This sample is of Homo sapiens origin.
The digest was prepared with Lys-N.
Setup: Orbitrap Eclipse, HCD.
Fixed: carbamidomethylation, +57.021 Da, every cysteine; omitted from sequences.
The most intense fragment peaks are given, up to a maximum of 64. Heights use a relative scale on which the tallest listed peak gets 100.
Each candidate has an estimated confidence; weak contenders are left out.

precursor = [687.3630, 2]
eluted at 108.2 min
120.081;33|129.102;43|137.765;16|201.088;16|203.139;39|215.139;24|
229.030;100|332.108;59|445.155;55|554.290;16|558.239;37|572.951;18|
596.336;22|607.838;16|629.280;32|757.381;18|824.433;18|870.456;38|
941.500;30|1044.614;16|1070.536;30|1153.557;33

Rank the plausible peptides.
[Acetyl]-ASEDIAKLAETLA, probability 99%

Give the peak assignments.
332.108 internal SED
445.155 b4
203.139 y2
870.456 b8
558.239 b5
1153.557 b11-H2O
629.280 b6
941.500 b9
1070.536 b10
215.139 internal TL
757.381 b7
1044.614 y10
201.088 b2

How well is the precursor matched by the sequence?
The m/z should be 687.3616 in theory, so the error is +2.1 ppm.

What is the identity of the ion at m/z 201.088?
m/z 201.088 corresponds to b2, i.e. the first 2 residues (AS), charge 1+.